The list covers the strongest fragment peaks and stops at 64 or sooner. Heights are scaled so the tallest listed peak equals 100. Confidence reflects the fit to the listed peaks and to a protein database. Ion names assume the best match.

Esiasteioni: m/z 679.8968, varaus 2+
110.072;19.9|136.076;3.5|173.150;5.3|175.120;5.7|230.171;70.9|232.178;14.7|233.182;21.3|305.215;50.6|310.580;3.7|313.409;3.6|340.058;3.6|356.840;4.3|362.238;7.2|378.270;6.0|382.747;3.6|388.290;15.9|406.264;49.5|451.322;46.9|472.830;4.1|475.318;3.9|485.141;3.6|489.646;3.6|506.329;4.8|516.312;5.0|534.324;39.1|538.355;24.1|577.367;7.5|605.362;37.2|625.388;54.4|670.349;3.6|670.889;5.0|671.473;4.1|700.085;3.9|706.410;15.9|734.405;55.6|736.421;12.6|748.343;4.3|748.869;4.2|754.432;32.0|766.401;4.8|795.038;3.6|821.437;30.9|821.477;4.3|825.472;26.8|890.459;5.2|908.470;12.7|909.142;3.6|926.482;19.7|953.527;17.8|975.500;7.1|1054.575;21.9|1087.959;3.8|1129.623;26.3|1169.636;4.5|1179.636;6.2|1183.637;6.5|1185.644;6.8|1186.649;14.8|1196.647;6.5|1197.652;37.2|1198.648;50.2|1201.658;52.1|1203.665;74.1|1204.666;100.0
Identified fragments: y1 = 451.322 | y2 = 538.355 | y3 = 625.388 | y4 = 754.432 | y5 = 825.472 | y6 = 953.527 | b1 = 406.264 | b2 = 534.324 | b3 = 605.362 | b4 = 734.405 | b5 = 821.437 | b6 = 908.470 | y4-H2O = 736.421 | b2-H2O = 516.312 | b6-H2O = 890.459 | a1 = 378.270 | a2 = 506.329 | a3 = 577.367 | a4 = 706.410 | precursor-H2O++ = 670.889 | whole tag = 305.215
Ranking:
* [+304.2071]-TQAESSK[+304.2071] - near certain
Mods: a TMTpro tag on the N-terminus and a TMTpro tag on K7
Calculated mass: 1357.7698 Da
Precursor mass error: +6.8 ppm
Explained intensity: 45%
Cleavages seen: 6 of 6
Protein: Rho-associated protein kinase 2 (Rock2, P70336)
Position in protein: 584-590
Neutral mass: 1357.779 Da

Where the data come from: Species: Mus musculus. Experimental condition: run type: fraction series; material: white adipose tissue; fraction: basic pH reverse phase fraction 19. Protease used: trypsin. Recorded with HCD fragmentation (instrument: Q Exactive HF).